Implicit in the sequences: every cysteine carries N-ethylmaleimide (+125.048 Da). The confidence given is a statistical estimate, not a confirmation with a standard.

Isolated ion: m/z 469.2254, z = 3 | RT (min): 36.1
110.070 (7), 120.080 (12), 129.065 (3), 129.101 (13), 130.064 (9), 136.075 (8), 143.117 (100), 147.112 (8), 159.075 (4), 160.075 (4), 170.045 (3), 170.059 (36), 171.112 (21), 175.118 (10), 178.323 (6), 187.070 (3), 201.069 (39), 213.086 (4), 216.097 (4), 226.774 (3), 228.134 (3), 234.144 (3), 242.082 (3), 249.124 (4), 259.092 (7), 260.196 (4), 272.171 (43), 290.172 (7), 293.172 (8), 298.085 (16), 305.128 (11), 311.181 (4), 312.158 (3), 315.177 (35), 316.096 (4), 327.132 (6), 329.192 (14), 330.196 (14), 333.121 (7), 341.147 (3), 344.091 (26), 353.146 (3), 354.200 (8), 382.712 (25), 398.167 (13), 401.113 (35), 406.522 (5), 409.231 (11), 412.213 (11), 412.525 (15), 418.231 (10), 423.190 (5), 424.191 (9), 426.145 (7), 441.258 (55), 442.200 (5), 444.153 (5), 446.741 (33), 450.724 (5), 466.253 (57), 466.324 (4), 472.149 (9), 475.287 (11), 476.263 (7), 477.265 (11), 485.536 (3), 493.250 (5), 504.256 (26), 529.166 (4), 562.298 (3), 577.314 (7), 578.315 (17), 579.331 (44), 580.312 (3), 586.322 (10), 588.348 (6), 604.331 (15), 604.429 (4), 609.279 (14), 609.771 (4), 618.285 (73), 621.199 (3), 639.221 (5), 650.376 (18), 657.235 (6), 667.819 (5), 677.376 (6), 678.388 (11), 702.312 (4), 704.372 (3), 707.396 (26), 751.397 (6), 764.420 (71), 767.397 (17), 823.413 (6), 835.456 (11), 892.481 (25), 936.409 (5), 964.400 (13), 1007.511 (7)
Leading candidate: AVCDGAGGALGHPR
Estimated probability: 0.99
Elemental formula: C58H92N20O19S; Calculated mass: 1404.6568 Da; Precursor mass error: -1.7 ppm; Bonds covered: 13 of 13; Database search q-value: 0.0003; Measured neutral mass: 1404.654 Da
Matched peaks: 110.070 imm H | 129.065 int(GA) | 143.117 a2+ | 171.112 b2+ | 175.118 y1+ | 272.171 y2+ | 290.172 y5++ | 316.096 int(CD-CO) | 344.091 int(CD) | 354.200 y7++ | 382.712 y8++ | 401.113 int(CDG) | 409.231 y3+ | 412.525 y12+++ | 418.231 y9++ | 446.741 y10++ | 466.253 y4+ | 472.149 int(CDGA) | 504.256 y11++ | 579.331 y5+ | 609.279 y12-H2O++ | 609.771 y12-NH3++ | 618.285 y12++ | 650.376 y6+ | 667.819 y13++ | 707.396 y7+ | 764.420 y8+ | 835.456 y9+ | 892.481 y10+ | 1007.511 y11+

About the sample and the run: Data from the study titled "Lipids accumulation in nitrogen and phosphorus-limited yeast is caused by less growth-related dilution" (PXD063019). Species listed for the study: Yarrowia lipolytica and Rhodotorula toruloides. Sample details: strain: IFO0880; material: cells; method: label-free data-dependent acquisition, Orbitrap Fusion Lumos. The proteins had been digested by trypsin. Fragmented using HCD.